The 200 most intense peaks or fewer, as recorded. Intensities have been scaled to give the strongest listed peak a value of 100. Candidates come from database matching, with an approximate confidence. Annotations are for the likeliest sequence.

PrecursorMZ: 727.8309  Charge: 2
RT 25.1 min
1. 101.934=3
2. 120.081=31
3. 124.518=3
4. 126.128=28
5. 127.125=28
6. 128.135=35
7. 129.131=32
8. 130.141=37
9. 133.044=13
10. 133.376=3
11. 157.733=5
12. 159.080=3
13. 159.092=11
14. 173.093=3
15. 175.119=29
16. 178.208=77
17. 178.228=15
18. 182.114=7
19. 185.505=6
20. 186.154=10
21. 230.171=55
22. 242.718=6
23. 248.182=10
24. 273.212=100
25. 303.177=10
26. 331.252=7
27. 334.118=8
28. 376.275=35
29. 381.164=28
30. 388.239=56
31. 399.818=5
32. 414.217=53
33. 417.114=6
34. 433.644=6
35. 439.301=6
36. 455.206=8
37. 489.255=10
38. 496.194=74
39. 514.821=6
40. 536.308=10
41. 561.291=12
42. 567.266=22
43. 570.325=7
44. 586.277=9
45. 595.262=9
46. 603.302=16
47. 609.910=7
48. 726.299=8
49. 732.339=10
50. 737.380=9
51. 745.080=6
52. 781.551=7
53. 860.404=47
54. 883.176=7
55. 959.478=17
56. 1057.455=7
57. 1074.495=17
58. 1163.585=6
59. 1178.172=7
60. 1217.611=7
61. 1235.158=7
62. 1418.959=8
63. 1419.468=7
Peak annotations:
126.13 → reporter ion
127.13 → reporter ion
128.14 → reporter ion
129.13 → reporter ion
130.14 → reporter ion
159.09 → imm(W)
175.12 → y1+
230.17 → whole tag
303.18 → y2+
381.16 → b1+
489.26 → y3+
496.19 → b2+
567.27 → a3+
586.28 → y4-NH3+
595.26 → b3+
603.30 → y4+
732.34 → y5+
860.40 → y7+
959.48 → y8+
1057.46 → y9-NH3+
1074.50 → y9+
Sequence: [+229.1629]-C[+47.9847]DVGAENWQR, probability 0.90
Modified residues: a TMT 6/10/11-plex tag on the N-terminus and trioxidation on C1; Formula: C56[13C]4H92N17[15N]O22S; Monoisotopic mass: 1453.6459 Da; Precursor mass error: +0.9 ppm; Matched intensity: 47%; Bonds covered: 8 of 9; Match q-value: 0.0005; Source protein: Myomesin-1 (Myom1, Q62234); Residues: 656-665; Organism: Mus musculus

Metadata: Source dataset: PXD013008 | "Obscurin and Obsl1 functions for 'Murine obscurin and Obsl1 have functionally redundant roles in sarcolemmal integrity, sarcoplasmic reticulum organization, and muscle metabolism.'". Sample organism: Mus musculus. Recorded for this sample: run type: fraction series; material: soleus muscle. Protein digestion was performed with trypsin. Instrument and fragmentation method: LTQ Orbitrap Elite, HCD.